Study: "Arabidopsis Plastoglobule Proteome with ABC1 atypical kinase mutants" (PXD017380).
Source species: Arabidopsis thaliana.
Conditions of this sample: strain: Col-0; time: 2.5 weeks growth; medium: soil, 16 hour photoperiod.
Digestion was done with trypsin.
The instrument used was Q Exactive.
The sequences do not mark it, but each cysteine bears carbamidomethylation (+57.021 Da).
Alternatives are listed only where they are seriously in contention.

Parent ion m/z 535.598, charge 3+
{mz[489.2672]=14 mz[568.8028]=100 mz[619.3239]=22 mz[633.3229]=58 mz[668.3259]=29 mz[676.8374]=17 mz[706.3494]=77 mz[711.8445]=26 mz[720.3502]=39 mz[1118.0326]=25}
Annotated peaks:
568.8028  b9++
633.3229  b10++
668.3259  b11-NH3++
676.8374  b11++
711.8445  b12-NH3++
720.3502  b12++
Best candidate: YFLRRPSTDESSF, probability 0.90
Mods: none
Matched intensity: 66%
Cleavages seen: 4 of 12
Measured neutral mass: 1603.772 Da
Order not fixed by the main ion series: Y1-D9